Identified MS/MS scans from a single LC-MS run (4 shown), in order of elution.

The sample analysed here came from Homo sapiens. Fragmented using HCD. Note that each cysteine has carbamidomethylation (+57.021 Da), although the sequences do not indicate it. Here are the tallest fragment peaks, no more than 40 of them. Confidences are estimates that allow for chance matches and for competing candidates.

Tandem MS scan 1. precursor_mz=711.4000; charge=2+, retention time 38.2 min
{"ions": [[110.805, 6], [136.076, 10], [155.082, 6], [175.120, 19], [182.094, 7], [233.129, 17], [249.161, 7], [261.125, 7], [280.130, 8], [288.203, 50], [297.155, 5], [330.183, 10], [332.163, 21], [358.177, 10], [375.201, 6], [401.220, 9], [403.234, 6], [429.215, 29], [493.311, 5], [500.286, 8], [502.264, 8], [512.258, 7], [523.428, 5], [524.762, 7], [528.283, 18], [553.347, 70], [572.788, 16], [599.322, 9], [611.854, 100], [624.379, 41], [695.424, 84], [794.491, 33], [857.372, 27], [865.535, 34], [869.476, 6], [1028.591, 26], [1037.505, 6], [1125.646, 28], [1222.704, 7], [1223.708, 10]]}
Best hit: QAPPYAVAAPPLAR
Match probability: 99%
Modified residues: none | Error: +1.9 ppm
Annotated peaks: imm(Y) 136.076, y1 175.120, b2-H2O 182.094, int. PY-CO 233.129, int. PY 261.125, b3-NH3 280.130, b3 297.155, int. PYA 332.163, int. PPY 358.177, int. APPY 429.215, int. PYAVA 502.264, int. PPYAV 528.283, y5 553.347, int. PPYAVA 599.322, y12 2+ 611.854, y6 624.379, y7 695.424, y8 794.491, y9 865.535, y10 1028.591, y11 1125.646, y12 1222.704, y12 13C 1223.708

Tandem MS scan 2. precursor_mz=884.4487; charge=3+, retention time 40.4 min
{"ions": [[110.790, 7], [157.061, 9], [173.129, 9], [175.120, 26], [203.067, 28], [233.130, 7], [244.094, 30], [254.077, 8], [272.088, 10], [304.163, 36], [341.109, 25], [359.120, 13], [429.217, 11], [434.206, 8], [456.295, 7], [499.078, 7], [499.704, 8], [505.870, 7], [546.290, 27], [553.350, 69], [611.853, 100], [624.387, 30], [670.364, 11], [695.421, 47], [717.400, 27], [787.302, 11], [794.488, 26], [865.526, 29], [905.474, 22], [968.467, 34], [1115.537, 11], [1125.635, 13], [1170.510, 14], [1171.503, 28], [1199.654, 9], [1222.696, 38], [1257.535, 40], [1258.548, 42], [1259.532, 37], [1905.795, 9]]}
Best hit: GYHGDEGAAGTITQAPPYAVAAPPLAR
Match probability: 90%
Modified residues: none | Error: +3.9 ppm
Annotated peaks: y1 175.120, int. GDEG 359.120, int. APPY 429.217, y4 456.295, b11-H2O 2+ 499.704, y5 553.350, y12 2+ 611.853, y6 624.387, y7 695.421, b8 787.302, y8 794.488, y9 865.526, y11 1125.635, y12 1222.696

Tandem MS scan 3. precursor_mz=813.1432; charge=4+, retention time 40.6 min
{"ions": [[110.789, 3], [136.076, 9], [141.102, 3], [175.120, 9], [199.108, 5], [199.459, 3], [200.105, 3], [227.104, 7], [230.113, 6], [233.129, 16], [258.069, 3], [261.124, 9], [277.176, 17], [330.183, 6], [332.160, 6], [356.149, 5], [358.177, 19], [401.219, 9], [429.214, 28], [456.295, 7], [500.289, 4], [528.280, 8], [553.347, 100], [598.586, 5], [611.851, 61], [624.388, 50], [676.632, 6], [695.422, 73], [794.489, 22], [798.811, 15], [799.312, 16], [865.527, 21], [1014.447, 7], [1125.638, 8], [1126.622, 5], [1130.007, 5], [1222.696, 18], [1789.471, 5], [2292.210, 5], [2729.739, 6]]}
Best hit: PEEGEGGYHGDEGAAGTITQAPPYAVAAPPLAR
Match probability: 90%
Modified residues: none | Error: +1.9 ppm
Annotated peaks: imm(Y) 136.076, y1 175.120, a2 199.108, int. QA 200.105, b2 227.104, int. TQ 230.113, int. PY-CO 233.129, int. PY 261.124, y5 2+ 277.176, int. PYA 332.160, b3 356.149, int. PPY 358.177, int. APPY 429.214, y4 456.295, int. PPYAV 528.280, y5 553.347, y12 2+ 611.851, y6 624.388, y7 695.422, y8 794.489, b17-H2O 2+ 798.811, b17-H2O 2+ 13C 799.312, y9 865.527, b21 2+ 1014.447, y11 1125.638, y12 1222.696

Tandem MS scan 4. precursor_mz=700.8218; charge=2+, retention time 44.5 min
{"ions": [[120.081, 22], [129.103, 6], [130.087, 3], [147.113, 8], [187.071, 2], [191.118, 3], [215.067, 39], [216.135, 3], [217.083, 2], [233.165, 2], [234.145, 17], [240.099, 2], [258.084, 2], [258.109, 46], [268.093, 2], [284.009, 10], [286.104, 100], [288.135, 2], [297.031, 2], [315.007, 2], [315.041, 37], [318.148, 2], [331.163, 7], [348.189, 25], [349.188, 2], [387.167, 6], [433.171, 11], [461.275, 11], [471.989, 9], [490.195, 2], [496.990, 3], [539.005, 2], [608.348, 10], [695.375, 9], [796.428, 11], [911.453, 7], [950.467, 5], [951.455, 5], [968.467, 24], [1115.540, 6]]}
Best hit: [+42.0106]-GDAFGDTSFLNSK
Match probability: 99%
Modified residues: acetylation on the N-terminus | Error: +2.5 ppm
Annotated peaks: imm(F) 120.081, y1-H2O 129.103, y1-NH3 130.087, y1 147.113, a2 187.071, b2 215.067, y2-H2O 216.135, int. DT 217.083, y2 234.145, a3 258.109, b3-H2O 268.093, b3 286.104, y3-NH3 331.163, y3 348.189, b4 433.171, y4 461.275, b5 490.195, y5 608.348, y6 695.375, y7 796.428, y8 911.453, y9-H2O 950.467, y9 968.467, y10 1115.540